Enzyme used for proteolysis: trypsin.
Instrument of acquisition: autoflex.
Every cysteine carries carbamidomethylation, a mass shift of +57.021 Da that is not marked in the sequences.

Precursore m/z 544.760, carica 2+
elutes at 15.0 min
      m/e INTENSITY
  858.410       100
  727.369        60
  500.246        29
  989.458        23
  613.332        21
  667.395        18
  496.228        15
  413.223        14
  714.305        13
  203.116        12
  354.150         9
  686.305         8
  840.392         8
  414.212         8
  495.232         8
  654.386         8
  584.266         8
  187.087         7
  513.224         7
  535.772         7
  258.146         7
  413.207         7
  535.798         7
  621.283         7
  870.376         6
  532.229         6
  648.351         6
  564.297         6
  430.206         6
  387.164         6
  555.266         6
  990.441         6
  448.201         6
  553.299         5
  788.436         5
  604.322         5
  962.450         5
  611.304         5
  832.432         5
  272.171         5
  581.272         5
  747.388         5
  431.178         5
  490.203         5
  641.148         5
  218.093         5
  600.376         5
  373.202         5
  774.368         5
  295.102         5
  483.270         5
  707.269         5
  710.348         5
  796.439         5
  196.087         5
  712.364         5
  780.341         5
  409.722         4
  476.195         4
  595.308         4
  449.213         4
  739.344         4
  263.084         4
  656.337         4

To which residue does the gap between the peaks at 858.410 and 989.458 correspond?
With a residue mass of 131.040, methionine (M) matches the gap of 131.048.

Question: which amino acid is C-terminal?
That is lysine (K).

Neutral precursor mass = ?
M = (m/z − 1.00728) × 2 = 1087.505 Da.

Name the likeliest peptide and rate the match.
VMMNLSHEK
Conf.: near certain

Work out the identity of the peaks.
y3 = 413.21, y4 = 500.25, y5 = 613.33, y6 = 727.37, y7 = 858.41, y8 = 989.46, y8++ = 495.23, b4 = 476.20, y2-H2O = 258.15, y6-NH3 = 710.35, y7-H2O = 840.39, a4 = 448.20

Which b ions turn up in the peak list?
b4.

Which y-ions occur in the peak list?
y3, y4, y5, y6, y7 and y8.